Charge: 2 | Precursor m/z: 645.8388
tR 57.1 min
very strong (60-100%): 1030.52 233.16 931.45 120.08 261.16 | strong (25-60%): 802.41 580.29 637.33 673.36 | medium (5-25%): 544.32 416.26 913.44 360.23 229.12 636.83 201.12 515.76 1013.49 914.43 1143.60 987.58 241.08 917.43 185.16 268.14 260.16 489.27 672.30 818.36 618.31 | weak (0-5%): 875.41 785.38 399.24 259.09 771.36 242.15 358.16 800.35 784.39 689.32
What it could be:
1. FLVEEEQRQL | 99%
Modifications: none
Explained intensity: 93%
Bond coverage: 9 of 9
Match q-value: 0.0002
Residues whose order the peaks leave open: none
Ion assignments: {"y8": 1030.52, "a2": 233.16, "y7": 931.45, "F immonium": 120.08, "b2": 261.16, "y6": 802.41, "b9++": 580.29, "prec-NH3++": 637.33, "y5": 673.36, "y4": 544.32, "y3": 416.26, "y7-H2O": 913.44, "b3": 360.23, "internal VE": 229.12, "prec-H2O++": 636.83, "internal VE-CO": 201.12, "y8++": 515.76, "y7-NH3": 914.43, "y9": 1143.60, "internal EE-H2O": 241.08, "y2": 260.16, "b4": 489.27, "b5": 618.31, "b7": 875.41, "y6-NH3": 785.38, "y3-NH3": 399.24, "internal EE": 259.09, "y2-H2O": 242.15, "internal VEE": 358.16, "y6-H2O": 784.39}

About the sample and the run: The biological material was derived from Homo sapiens. The sample: run type: fraction series; strain: SK-N-MC expressing HLA-A*02:01; material: cells; health: Ewing sarcoma; treatment: interferon gamma; dose: 100 IU/mL; time: 24 h; extract: HLA class I peptides (bb7.2 immunoprecipitation); fraction: 9. These peptides were analyzed without prior protease digestion. Mass spectrometer: Orbitrap Fusion. Fragmentation method: HCD.